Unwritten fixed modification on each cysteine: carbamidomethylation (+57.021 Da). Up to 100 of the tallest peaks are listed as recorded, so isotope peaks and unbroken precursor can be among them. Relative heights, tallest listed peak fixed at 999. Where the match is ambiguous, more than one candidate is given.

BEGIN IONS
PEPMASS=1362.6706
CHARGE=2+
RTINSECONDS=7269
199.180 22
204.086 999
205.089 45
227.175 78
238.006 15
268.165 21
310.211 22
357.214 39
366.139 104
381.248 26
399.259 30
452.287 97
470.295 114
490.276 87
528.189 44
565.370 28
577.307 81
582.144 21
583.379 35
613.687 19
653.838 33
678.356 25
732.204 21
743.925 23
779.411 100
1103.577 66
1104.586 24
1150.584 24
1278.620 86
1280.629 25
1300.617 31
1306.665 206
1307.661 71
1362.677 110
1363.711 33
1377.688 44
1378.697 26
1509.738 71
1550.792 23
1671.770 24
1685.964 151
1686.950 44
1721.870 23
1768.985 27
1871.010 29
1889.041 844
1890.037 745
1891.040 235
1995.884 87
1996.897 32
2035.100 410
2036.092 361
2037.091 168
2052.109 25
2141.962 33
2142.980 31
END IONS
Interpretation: LLLTAAPN[Glycan:HexNAc2Hex3Fuc1]LTTSPAFR
Estimated confidence: very likely
Alternatives: none found
Modified residues: an N-glycan of composition HexNAc2Hex3Fuc1 on N8
Elemental formula: C117H194N22O51
Matched intensity: 74%
Measured neutral mass: 2723.327 Da
Order not fixed by the main ion series: L3-A6, P7-T10, P13-R16
Assigned peaks: a2 (199.180); HexNAc (204.086); HexNAc isotope (205.089); b2 (227.175); internal-LTAA (357.214); HexHexNAc (366.139); internal-LLTA (399.259); y4 (490.276); Hex2HexNAc (528.189); b6-H2O (565.370); y5 (577.307); b6 (583.379); y6 (678.356); y10 (1103.577); y10 isotope (1104.586); Y0 (1685.964); Y1 (1889.041); Y1 isotope (1890.037); Y1 2nd isotope (1891.040); Y1+Fuc (2035.100); Y1+Fuc isotope (2036.092); Y1+Fuc 2nd isotope (2037.091)

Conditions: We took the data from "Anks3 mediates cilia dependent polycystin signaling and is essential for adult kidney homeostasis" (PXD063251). Organism: Mus musculus. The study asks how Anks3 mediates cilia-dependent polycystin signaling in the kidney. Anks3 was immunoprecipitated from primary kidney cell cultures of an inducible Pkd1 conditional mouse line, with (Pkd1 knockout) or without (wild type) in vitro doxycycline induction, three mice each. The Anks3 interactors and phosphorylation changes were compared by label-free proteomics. Experimental condition: strain: Pkd1 flox/flox; Pax8rtTA; TetOCre; material: primary kidney cell culture; extract: anti-Anks3 immunoprecipitate, 75 kDa gel band. Protease: trypsin. The peptides were measured on Q Exactive Plus.